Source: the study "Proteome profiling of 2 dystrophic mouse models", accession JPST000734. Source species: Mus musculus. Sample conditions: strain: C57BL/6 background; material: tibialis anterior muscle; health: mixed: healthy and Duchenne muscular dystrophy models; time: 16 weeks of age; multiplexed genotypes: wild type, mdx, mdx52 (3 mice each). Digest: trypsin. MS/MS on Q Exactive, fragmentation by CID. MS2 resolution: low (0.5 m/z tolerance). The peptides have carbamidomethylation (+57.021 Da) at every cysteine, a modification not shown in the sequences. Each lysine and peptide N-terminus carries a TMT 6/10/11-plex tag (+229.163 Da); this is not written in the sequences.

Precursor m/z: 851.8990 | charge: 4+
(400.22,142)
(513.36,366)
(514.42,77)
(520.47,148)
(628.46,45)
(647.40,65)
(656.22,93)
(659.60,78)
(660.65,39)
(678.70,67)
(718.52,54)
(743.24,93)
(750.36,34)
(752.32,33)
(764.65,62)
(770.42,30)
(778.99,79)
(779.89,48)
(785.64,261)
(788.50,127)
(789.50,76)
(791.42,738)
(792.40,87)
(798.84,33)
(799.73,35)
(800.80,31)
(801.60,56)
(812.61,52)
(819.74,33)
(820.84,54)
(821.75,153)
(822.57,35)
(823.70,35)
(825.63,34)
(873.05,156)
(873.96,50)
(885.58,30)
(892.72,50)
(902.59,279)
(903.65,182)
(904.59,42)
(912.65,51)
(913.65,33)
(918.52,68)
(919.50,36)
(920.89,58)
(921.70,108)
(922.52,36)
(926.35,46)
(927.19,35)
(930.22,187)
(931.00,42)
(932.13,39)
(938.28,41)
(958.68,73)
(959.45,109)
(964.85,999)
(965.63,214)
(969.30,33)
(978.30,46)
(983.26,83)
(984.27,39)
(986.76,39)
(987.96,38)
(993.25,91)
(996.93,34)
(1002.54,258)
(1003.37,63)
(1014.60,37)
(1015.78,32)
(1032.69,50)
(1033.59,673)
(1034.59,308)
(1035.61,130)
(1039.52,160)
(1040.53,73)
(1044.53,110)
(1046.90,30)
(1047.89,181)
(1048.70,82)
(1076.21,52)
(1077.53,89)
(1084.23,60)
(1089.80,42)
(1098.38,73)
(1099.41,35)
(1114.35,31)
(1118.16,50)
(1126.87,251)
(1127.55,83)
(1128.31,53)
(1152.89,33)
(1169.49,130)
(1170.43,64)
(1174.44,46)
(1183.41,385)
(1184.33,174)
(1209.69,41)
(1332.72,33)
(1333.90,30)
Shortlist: {"GTCVAAEDQRPIN(deam)YCETGLHNCDIPQR": 0.70, "GTCVAAEDQ(deam)RPINYCETGLHNCDIPQR": 0.15}
Localization is not certain.
Protein: Nidogen-1 (Nid1, P10493)
Protein positions: 746-772
Observed mass: 3403.567 Da
Interpreted peaks, taking the likeliest candidate:
400.22 → y3+ +PQR
513.36 → y4+ +I
628.46 → y5+ +D
788.50 → y6+ +C
902.59 → y7+ +N
1039.52 → y8+ +H
1209.69 → y10+ +GL
1044.53 → y17++
647.40 → b4+
718.52 → b5+ +A
918.52 → b7+ +AE
1033.59 → b8+ +D
1047.89 → b16++
1183.41 → b19++ +TGL
964.85 → b23+++
1002.54 → b24+++ +I
520.47 → y8++ or a3+
791.42 → y19+++ or y13-H2O++
873.05 → y21+++ or y14-H2O++
514.42 → y4+ isotope
919.50 → b7+ isotope
1034.59 → b8+ isotope
1040.53 → y8+ isotope